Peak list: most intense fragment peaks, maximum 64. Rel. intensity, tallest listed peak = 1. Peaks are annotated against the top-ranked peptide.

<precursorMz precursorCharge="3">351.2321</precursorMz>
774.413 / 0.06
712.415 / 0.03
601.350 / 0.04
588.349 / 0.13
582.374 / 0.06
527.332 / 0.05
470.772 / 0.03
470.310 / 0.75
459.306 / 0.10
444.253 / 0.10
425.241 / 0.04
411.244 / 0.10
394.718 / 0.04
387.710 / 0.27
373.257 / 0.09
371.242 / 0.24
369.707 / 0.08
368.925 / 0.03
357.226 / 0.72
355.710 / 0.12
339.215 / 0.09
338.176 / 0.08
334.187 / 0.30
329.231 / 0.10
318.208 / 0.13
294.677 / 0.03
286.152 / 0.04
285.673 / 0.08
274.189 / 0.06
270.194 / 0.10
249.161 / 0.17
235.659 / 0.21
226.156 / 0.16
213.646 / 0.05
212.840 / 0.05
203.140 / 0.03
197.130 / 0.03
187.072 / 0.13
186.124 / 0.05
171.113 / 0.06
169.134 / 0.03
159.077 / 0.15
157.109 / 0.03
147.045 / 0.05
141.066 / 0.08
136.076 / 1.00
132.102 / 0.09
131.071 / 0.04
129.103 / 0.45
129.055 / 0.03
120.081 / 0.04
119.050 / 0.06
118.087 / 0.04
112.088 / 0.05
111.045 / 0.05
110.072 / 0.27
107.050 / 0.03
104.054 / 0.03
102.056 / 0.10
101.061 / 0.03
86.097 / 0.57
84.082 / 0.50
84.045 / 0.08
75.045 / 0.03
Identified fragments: 118.09: y1, 274.19: y2, 373.26: y3, 470.31: y4, 235.66: y4++, 270.19: b2, 357.23: b3, 582.37: b5, 339.22: b3-H2O, 329.23: a3, 84.08: imm(K-NH3), 86.10: imm(L/I), 112.09: imm(R-NH3)
Match: RLSPKPVRV
Confidence in the match: confident
Modifications: none; Elemental formula: C47H86N16O11; Mass error: +7.9 ppm; Intensity explained: 38%; Bonds covered: 6 of 8; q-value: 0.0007; Source protein: Pleckstrin homology domain-containing family F member 1 (PLEKHF1, Q96S99); Protein's organism: Homo sapiens; Neutral mass: 1050.674 Da; Residues whose order the peaks leave open: R1-L2, P4-K5

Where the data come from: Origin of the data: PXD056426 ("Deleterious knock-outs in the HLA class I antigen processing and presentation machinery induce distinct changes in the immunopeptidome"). The sample was taken from Homo sapiens. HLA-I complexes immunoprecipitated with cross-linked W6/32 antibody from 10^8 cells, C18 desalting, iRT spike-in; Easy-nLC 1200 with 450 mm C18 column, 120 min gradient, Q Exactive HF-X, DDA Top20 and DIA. Conditions of this sample: strain: HAP1; material: cultured cells; extract: HLA class I immunopeptides (W6/32 immunoprecipitation). Enzyme field: none; sample not digested. The peptide ions were fragmented by HCD.